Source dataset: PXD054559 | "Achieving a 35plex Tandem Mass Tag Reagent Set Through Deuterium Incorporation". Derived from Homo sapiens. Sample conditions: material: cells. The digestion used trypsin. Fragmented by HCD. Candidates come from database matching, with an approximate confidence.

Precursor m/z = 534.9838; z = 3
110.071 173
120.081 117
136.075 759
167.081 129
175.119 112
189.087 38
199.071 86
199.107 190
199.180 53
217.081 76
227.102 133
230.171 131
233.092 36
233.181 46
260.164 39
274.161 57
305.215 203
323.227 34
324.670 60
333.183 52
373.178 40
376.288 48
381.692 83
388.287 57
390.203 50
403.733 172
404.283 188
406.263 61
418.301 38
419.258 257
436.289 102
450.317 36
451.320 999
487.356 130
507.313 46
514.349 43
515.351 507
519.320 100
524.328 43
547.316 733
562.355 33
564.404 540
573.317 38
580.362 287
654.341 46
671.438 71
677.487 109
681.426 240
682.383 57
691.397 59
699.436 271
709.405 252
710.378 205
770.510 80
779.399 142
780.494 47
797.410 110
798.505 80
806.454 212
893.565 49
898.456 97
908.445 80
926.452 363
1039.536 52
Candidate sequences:
1. (+304.21)-NQYSELLK(+304.21): 99%
Share of listed intensity explained: 52% | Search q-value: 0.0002 | Organism: Homo sapiens
Annotated peaks: 136.075 -> immonium Y | 189.087 -> internal SE-CO | 199.071 -> internal SE-H2O | 217.081 -> internal SE | 305.215 -> cleaved tag | 419.258 -> b1 | 451.320 -> y1 | 519.320 -> a2 | 547.316 -> b2 | 564.404 -> y2 | 677.487 -> y3 | 682.383 -> a3 | 710.378 -> b3 | 779.399 -> b4-H2O | 797.410 -> b4 | 893.565 -> y5 | 898.456 -> a5 | 908.445 -> b5-H2O | 926.452 -> b5 | 1039.536 -> b6